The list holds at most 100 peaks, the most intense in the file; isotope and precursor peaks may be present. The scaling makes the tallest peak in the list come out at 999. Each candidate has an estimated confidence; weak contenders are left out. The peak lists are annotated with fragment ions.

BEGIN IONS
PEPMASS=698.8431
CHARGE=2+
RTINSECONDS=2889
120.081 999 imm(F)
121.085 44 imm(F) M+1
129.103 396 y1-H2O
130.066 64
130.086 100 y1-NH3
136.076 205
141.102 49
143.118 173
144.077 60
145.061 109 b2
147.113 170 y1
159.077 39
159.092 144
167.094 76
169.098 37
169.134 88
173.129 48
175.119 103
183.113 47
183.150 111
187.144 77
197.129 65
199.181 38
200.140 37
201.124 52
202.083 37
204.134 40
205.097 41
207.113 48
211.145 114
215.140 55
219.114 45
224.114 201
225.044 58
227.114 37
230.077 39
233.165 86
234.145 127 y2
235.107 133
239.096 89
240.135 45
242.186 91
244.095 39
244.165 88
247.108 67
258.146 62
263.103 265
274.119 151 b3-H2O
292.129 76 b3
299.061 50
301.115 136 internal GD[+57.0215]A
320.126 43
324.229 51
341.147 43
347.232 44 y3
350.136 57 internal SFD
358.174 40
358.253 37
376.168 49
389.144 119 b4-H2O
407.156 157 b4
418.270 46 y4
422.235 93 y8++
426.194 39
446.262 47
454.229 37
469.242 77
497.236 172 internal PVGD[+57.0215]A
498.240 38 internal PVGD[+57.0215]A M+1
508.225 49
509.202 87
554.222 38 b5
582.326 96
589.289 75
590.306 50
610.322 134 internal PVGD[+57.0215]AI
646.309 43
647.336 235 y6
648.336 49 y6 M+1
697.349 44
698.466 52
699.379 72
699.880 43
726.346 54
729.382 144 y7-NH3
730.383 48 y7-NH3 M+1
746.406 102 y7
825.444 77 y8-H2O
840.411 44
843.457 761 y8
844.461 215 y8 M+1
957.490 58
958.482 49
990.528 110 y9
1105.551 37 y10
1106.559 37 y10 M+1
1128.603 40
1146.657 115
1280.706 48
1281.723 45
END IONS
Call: GSFDFPVGD[+57.0215]AISK (0.75)
Observed mass: 1395.672 Da

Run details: Protease for the digest: trypsin. Mass spectrometer: Q Exactive HF. Fragmentation method: HCD.